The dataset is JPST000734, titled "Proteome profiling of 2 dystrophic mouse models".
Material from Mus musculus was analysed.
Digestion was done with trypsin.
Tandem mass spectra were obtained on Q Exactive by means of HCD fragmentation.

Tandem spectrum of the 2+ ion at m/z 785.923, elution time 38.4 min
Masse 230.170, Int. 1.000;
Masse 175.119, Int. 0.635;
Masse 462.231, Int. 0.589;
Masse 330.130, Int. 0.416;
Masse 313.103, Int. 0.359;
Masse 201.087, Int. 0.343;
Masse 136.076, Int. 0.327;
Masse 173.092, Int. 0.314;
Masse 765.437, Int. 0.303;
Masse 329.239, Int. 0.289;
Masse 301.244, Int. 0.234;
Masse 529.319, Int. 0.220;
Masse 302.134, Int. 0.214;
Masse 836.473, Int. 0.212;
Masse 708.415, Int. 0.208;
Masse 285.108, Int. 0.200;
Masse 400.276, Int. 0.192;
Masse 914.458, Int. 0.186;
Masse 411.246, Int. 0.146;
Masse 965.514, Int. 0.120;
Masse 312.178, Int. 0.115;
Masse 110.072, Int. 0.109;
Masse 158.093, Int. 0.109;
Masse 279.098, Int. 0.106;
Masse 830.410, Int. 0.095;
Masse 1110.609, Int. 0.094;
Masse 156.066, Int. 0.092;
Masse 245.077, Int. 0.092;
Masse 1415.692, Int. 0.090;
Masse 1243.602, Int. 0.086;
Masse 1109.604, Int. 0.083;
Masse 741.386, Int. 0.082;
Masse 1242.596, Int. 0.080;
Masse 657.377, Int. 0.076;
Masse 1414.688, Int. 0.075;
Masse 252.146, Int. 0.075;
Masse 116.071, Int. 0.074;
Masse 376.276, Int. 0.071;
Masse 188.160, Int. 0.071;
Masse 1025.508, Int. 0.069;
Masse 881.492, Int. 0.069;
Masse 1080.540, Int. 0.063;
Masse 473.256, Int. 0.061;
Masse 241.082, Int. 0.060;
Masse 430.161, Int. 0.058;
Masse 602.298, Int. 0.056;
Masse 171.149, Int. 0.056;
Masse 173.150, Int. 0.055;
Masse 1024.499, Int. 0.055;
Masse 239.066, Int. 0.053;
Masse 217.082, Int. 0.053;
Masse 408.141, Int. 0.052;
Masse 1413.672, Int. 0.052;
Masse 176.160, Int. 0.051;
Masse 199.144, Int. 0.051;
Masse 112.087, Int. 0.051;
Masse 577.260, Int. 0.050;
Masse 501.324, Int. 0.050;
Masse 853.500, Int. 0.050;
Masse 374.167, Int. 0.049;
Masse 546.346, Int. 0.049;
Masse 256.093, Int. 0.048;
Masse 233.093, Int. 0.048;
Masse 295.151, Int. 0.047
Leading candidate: (tmt)-VAEQE(-h2o)LLDASER (0.85)
Calculated monoisotopic mass: 1569.8201 Da
Share of listed intensity explained: 45%
Cleavages seen: 8 of 11
Taxon: Mus musculus
Measured neutral mass: 1569.831 Da
Peak identities: 112.087 is immonium R-NH3; 158.093 is y1-NH3; 175.119 is y1; 230.170 is tag ion; 301.244 is a1; 329.239 is b1; 374.167 is y3-NH3; 400.276 is b2; 462.231 is y4; 501.324 is a3; 529.319 is b3; 577.260 is y5; 657.377 is b4; 853.500 is a6; 881.492 is b6; 914.458 is y8; 1024.499 is y9-H2O; 1025.508 is y9-H2O iso1; 1109.604 is b8; 1110.609 is b8 iso1; 1242.596 is y11; 1243.602 is y11 iso1